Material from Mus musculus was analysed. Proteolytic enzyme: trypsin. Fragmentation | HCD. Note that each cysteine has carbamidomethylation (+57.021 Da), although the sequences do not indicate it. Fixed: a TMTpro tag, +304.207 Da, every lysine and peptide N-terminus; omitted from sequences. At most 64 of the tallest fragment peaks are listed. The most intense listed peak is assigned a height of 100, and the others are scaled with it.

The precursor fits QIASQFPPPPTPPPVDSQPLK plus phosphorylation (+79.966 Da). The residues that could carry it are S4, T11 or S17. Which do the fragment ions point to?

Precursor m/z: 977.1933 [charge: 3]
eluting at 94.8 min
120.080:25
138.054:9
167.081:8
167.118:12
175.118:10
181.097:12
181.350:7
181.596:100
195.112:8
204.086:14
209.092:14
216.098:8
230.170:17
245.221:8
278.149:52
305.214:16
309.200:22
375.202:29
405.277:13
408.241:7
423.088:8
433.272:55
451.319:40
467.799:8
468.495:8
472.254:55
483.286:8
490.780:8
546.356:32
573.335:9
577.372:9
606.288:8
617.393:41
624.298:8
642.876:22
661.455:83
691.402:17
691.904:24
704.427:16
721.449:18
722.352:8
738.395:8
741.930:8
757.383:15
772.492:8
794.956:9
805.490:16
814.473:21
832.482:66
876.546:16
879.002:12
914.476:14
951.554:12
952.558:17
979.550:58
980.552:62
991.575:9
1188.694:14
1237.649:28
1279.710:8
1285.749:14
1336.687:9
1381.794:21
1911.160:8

T11 is the site: QIASQFPPPPT[Phospho]PPPVDSQPLK. For y9^2+ at 642.876, y10^2+ at 691.402 and y10 at 1381.794, T11 gives a match and placement on S17 gives none. A fit to b4 at 704.427, b5 at 832.482 and b6 at 979.550 is obtained with T11 and not with S4.

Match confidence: 0.99
Explained peaks:
| m/z | ion |
|---|---|
| 120.080 | imm(F) |
| 167.118 | internal-PP-CO |
| 195.112 | internal-PP |
| 216.098 | internal-SQ |
| 305.214 | tag ion |
| 405.277 | a1 |
| 433.272 | b1 |
| 451.319 | y1 |
| 546.356 | b2 |
| 617.393 | b3 |
| 624.298 | internal-PPVDSQ |
| 642.876 | y9^2+ |
| 661.455 | y3 |
| 691.402 | y10^2+ |
| 691.904 | y10^2+ isotope |
| 704.427 | b4 |
| 772.492 | y4-NH3 |
| 814.473 | b5-H2O |
| 832.482 | b5 |
| 876.546 | y5 |
| 951.554 | a6 |
| 979.550 | b6 |
| 980.552 | b6 isotope |
| 991.575 | y6 |
| 1381.794 | y10 |